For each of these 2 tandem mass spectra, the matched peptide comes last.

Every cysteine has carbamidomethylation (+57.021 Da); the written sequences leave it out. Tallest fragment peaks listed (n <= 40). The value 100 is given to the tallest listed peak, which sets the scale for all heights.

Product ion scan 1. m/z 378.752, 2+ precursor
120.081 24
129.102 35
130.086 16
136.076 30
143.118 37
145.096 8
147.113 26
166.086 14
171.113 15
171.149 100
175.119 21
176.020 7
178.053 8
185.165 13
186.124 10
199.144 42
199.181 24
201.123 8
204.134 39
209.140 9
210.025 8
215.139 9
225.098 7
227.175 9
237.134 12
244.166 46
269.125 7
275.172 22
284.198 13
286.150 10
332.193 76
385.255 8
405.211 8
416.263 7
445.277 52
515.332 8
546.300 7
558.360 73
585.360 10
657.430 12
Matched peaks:
147.113: y1
204.134: y2
275.172: y3
332.193: y4
445.277: y5
558.360: y6
657.430: y7
199.144: b2
129.102: y1-H2O
130.086: y1-NH3
186.124: y2-H2O
171.149: a2
143.118: internal IG-CO
171.113: internal IG
199.181: internal II-CO
227.175: internal II
284.198: internal IIG
Rank 1: VVIIGAGK
Confidence: secure
Alternative assignments: n/a
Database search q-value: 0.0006; Protein match: Neutral alpha-glucosidase AB (GANAB, Q14697); Residues the ladder does not order: none

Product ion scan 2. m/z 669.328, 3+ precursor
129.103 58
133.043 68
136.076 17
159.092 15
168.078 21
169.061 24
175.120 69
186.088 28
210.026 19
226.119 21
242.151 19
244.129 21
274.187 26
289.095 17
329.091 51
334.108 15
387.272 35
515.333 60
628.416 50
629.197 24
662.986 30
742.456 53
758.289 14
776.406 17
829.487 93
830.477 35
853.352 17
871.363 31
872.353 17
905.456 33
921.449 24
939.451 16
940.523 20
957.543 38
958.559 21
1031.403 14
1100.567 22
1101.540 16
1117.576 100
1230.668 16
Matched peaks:
175.120: y1
274.187: y2
387.272: y3
515.333: y4
628.416: y5
742.456: y6
829.487: y7
957.543: y8
1117.576: y9
1230.668: y10
186.088: b2
940.523: y8-NH3
1100.567: y9-NH3
168.078: b2-H2O
169.061: b2-NH3
329.091: b3-NH3
629.197: b6-H2O
758.289: b7-NH3
871.363: b8-NH3
1031.403: b9-NH3
662.986: parent-H2O^3
242.151: internal LQ
244.129: internal DK
289.095: internal CQ
133.043: imm C(cam)
Rank 1: QGCGEDKICQSNLQLVR with an M+1 precursor
Confidence: secure
Alternative assignments: n/a
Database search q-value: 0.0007; Protein match: Integrin alpha-7 (ITGA7, Q13683); Residues the ladder does not order: Q1-G2, C3-K7

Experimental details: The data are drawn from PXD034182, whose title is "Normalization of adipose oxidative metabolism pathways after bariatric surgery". Species sampled: Homo sapiens. Label-free proteomics of human abdominal subcutaneous and visceral adipose tissue from people with severe obesity undergoing bariatric surgery, follow-up subcutaneous samples 6 months after surgery, and tissue from nonobese controls. The aim is to characterise obesity- and surgery-related changes in adipose mitochondrial and oxidative metabolism pathways. Conditions of this sample: material: subcutaneous abdominal adipose tissue; clinical group: morbid obesity; time: baseline (at surgery). The enzyme used for digestion was trypsin. Precursors were fragmented using HCD; instrument: Q Exactive HF.